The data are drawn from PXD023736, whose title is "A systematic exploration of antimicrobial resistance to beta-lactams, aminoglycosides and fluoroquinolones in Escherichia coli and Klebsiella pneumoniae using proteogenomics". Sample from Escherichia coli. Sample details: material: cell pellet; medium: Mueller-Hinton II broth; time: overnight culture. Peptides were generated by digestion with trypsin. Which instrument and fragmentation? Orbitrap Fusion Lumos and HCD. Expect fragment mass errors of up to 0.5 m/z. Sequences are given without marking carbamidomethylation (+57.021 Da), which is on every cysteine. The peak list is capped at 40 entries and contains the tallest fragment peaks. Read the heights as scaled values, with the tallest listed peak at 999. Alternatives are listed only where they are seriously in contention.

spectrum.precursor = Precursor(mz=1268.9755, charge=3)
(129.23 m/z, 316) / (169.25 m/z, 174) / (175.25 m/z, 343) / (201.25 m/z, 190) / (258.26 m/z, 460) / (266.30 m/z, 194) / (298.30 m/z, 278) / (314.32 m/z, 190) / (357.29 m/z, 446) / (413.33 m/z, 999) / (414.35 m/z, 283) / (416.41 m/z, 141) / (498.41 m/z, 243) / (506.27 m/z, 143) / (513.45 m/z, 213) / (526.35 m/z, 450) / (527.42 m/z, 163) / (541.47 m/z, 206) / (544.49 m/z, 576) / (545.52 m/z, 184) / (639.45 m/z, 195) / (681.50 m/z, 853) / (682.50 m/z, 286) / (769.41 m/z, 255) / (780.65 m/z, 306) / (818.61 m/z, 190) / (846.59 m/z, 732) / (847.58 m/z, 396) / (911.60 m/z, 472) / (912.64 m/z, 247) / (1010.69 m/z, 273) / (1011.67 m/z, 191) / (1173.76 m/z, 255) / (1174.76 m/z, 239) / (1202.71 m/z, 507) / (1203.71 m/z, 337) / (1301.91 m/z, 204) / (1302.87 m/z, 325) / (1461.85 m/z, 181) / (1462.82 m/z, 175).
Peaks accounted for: y6 = 681.50 | b8 = 846.59 | y5 = 544.49 | b11 = 1202.71 | y8 = 911.60 | y5-H2O = 526.35 | b8+i = 847.58 | y1 = 175.25 | b11+i = 1203.71 | y7 = 780.65 | y9 = 1010.69 | y10 = 1173.76 | y8+i = 912.64 | a5 = 513.45 | b5 = 541.47 | y12 = 1301.91 | y9+i = 1011.67 | a8 = 818.61 | y5+i = 545.52 | y13 = 1461.85 | y13+i = 1462.82 | y3 = 416.41
Assignment: KLAEVTGFPCVPAEDLIEATSDCGAYVMVHGALKR 0.90
Chemical formula: C166H266N44O52S3
Theoretical neutral mass: 3803.8685 Da
Precursor mass error: +9.5 ppm
Bond coverage: 13 of 34
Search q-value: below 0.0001
Protein match: Aspartate ammonia-lyase (aspA, Q8XDS0)
Location: 252-286
Organism: Escherichia coli
Observed mass: 3803.905 Da
Residues whose order the peaks leave open: K1-V5, T6-F8, P9-V11, P12-D22, G24-A25, G31-A32, L33-K34